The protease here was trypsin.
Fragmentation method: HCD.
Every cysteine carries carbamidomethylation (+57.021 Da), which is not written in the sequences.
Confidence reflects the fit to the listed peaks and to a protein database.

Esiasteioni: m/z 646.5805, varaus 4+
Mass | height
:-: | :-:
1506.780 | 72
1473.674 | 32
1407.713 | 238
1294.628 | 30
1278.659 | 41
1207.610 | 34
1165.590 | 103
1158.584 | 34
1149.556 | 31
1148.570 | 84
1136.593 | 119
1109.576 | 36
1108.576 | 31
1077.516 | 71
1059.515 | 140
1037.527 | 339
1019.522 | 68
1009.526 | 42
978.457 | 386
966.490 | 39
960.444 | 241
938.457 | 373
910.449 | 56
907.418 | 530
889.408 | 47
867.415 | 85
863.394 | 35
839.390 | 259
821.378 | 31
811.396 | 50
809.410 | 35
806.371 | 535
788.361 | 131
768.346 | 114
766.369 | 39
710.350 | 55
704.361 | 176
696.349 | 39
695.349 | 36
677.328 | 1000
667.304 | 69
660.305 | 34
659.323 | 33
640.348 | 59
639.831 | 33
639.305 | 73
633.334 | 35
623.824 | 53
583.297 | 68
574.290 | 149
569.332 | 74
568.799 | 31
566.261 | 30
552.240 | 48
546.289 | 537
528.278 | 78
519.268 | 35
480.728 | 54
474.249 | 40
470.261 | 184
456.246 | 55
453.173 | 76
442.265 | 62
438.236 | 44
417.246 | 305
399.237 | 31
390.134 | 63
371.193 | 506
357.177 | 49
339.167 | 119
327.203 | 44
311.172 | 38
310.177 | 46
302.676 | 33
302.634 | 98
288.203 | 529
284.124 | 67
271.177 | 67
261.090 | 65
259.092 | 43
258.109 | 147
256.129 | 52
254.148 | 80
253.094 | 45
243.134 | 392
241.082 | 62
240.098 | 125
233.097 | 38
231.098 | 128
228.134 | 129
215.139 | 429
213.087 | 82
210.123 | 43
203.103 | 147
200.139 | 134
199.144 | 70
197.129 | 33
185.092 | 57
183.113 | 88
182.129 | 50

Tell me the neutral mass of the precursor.
Applying (m/z − 1.00728) × 4 yields 2582.293 Da.

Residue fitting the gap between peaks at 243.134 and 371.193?
The spacing of 128.059 matches glutamine (Q), whose residue mass is 128.059.

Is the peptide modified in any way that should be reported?
No, none to report.

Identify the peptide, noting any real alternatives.
IEQVVATTLHDAEVVATEMEELR (0.99)

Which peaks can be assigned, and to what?
y2 = 288.203 | y3 = 417.246 | y4 = 546.289 | y5 = 677.328 | y5^2+ = 339.167 | y6 = 806.371 | y7 = 907.418 | y8 = 978.457 | y9 = 1077.516 | b2 = 243.134 | b3 = 371.193 | b4 = 470.261 | b5 = 569.332 | b12 = 1278.659 | b13 = 1407.713 | b13^2+ = 704.361 | b14 = 1506.780 | y2-NH3 = 271.177 | y3-H2O = 399.237 | y4-H2O = 528.278 | y5-H2O = 659.323 | y5-NH3 = 660.305 | y6-H2O = 788.361 | y7-H2O = 889.408 | y8-H2O = 960.444 | y8-H2O^2+ = 480.728 | y9-H2O = 1059.515 | y10-H2O = 1158.584 | b13-H2O^2+ = 695.349 | a2 = 215.139 | a4 = 442.265 | int TT-H2O = 185.092 | int VV = 199.144 | int QV-CO = 200.139 | int TT = 203.103 | int TE-H2O = 213.087 | int QV = 228.134 | int TE = 231.098 | int EM-CO = 233.097 | int EQ-H2O = 240.098 | int EE-H2O = 241.082 | int HD = 253.094 | int EQ = 258.109 | int EE = 259.092 | int EM = 261.090 | int QVV = 327.203 | int EQV = 357.177 | int EME = 390.134 | int HDAE = 453.173 | int EQVV = 456.246

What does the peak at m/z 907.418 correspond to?
The signal at m/z 907.418 is annotated y7: the last 7 residues (TEMEELR), charge 1+.

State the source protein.
Expressed protein (EmuJ_000990300, A0A068YFT6), residues 312 to 334.

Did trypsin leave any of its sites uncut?
Count: 0.